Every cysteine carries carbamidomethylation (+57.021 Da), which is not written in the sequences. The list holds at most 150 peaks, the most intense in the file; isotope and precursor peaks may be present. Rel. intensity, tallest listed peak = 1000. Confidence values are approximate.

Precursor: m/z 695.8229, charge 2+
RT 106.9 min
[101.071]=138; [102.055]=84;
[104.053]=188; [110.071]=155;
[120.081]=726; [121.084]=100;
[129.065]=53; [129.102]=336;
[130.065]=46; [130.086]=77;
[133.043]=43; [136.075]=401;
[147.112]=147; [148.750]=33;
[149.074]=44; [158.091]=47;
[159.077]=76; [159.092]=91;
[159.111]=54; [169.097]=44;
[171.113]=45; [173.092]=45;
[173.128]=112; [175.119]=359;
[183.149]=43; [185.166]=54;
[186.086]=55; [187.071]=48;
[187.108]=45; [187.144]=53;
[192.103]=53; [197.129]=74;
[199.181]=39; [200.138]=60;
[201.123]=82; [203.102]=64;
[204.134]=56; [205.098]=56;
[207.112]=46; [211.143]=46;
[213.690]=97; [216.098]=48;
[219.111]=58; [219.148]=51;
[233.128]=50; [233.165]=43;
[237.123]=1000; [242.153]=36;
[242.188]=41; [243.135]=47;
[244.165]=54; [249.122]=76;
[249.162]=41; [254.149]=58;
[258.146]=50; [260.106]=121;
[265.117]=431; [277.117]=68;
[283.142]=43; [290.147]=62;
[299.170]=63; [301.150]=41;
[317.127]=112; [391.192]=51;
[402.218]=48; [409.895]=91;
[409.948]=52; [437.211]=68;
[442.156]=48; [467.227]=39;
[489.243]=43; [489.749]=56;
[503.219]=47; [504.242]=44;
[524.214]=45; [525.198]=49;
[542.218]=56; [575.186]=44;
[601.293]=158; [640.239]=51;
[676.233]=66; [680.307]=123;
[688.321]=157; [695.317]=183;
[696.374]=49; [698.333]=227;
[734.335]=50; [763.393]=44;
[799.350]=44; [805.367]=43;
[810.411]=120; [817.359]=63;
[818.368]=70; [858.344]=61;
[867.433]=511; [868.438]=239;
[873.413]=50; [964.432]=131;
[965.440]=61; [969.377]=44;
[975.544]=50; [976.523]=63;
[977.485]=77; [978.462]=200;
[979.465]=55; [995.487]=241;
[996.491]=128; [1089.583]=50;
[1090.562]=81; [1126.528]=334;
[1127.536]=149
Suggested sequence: TYMQGLPYFDR (99%)
Mods: none
Formula: C64H91N15O18S
Precursor error: -5.4 ppm
Share of listed intensity explained: 53%
Bond coverage: 7 of 10
Protein: Complex I-49kD (DPMN_058193, A0A9D4C1B5)
Observed mass: 1389.631 Da
Fragment matches: 101.071 imm Q, 104.053 imm M, 120.081 imm F, 121.084 imm F iso1, 136.075 imm Y, 158.091 y1-NH3, 171.113 int GL, 175.119 y1, 183.149 int LP-CO, 186.086 int QG, 211.143 int LP, 237.123 a2, 260.106 int MQ, 265.117 b2, 290.147 y2, 299.170 int QGL, 317.127 int MQG, 437.211 y3, 489.243 y8-H2O^2, 524.214 b4, 680.307 y5-NH3, 810.411 y6, 867.433 y7, 868.438 y7 iso1, 977.485 y8-H2O, 978.462 y8-NH3, 979.465 y8-NH3 iso1, 995.487 y8, 996.491 y8 iso1, 1126.528 y9, 1127.536 y9 iso1
Probable second peptide in the scan: TGDDADTVTFVFESPNNEK/3 at m/z 695.98, with 147.112 y1, 159.077 b2, 504.242 y4, 601.293 y5, 688.321 y6, 964.432 y8

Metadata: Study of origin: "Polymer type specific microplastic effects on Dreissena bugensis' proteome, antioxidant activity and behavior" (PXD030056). The sample is from Dreissena rostriformis bugensis. Conditions of this sample: material: digestive gland. Proteins were digested with trypsin. Note that the instrument was Q Exactive HF-X.